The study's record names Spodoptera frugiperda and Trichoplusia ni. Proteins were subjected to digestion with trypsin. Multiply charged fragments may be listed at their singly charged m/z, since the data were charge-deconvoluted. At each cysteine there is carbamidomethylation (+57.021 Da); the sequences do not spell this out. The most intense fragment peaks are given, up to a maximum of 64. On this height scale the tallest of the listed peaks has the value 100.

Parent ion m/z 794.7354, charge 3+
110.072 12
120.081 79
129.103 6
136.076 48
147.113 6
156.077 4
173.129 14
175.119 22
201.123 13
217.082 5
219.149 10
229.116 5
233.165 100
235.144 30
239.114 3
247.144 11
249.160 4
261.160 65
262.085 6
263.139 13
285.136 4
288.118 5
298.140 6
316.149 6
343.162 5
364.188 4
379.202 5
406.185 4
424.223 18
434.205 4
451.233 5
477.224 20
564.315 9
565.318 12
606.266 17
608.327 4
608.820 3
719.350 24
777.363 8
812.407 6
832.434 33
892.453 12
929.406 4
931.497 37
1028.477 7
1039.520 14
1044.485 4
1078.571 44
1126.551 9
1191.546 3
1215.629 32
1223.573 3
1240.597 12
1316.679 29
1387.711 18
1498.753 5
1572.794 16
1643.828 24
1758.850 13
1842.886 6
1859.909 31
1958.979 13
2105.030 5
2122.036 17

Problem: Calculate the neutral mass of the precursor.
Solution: 2381.184 Da, where the mass equals 3 times (m/z − 1.00728).

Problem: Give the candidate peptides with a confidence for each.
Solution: FIYVTDAGQATHFVIIEACAR
How sure: near certain

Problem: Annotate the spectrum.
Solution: 110.072 [immonium H], 120.081 [immonium F], 136.076 [immonium Y], 173.129 [internal VT-CO], 175.119 [y1], 201.123 [internal VT], 217.082 [internal TD], 219.149 [internal FV-CO], 233.165 [a2], 235.144 [internal YV-CO], 239.114 [y4^2], 247.144 [internal FV], 261.160 [b2], 263.139 [internal YV], 285.136 [internal HF], 288.118 [internal TDA], 298.140 [internal VTD-H2O], 316.149 [internal VTD], 364.188 [internal YVT], 406.185 [y3], 424.223 [b3], 477.224 [y4], 606.266 [y5], 719.350 [y6], 832.434 [y7], 931.497 [y8], 1078.571 [y9], 1215.629 [y10], 1316.679 [y11], 1387.711 [y12], 1498.753 [y13-NH3], 1572.794 [y14], 1643.828 [y15], 1758.850 [y16], 1842.886 [y17-NH3], 1859.909 [y17], 1958.979 [y18], 2122.036 [y19]